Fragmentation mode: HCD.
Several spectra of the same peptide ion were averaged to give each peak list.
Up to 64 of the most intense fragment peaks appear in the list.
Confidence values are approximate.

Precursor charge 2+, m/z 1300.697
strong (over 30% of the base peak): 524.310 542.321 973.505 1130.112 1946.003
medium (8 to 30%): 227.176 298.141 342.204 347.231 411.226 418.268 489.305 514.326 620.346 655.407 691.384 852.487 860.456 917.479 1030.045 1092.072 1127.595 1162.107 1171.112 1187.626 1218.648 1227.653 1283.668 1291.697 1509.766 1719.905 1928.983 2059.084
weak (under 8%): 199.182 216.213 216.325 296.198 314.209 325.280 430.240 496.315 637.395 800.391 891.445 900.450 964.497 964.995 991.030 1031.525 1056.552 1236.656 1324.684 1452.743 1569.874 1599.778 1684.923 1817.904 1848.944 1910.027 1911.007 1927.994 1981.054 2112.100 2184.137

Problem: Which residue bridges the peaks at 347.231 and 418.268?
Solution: Measured gap 71.037 versus residue mass 71.037: a match to alanine (A).

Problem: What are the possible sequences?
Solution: LIDSIIPEPLGGAHRNPEAMAASLK
Confidence: almost certain

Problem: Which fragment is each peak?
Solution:
199.182	a2
227.176	b2
298.141	int. PEA
314.209	a3
342.204	b3
347.231	y3
411.226	b4-H2O
418.268	y4
489.305	y5
514.326	a5
524.310	b5-H2O
542.321	b5
620.346	y6
637.395	b6-H2O
655.407	b6
691.384	y7
860.456	y17++
900.450	y9-NH3
917.479	y9
964.497	y19-H2O++
964.995	y19-NH3++
973.505	y19++
991.030	b19++
1030.045	y20++
1031.525	y10
1056.552	b20++
1092.072	b21++
1127.595	b22++
1130.112	y22++
1162.107	b23-H2O++
1171.112	b23++
1187.626	y11
1218.648	b24-H2O++
1227.653	b24++
1291.697	p-H2O++
1324.684	y12
1452.743	y14
1509.766	y15
1569.874	b15
1719.905	y17
1848.944	y18
1910.027	b18
1911.007	b18 isotope
1927.994	y19-H2O
1928.983	y19-NH3
1946.003	y19
1981.054	b19
2059.084	y20
2112.100	b20

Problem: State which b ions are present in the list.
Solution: b2, b3, b5, b6, b15, b18, b19, b20, b21, b22, b23 and b24.

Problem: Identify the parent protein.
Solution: Acetyl-coenzyme A carboxylase carboxyl transferase subunit alpha (accA, P0ABD5), residues 263 to 287.

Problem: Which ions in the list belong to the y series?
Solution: y3, y4, y5, y6, y7, y9, y10, y11, y12, y14, y15, y17, y18, y19, y20 and y22.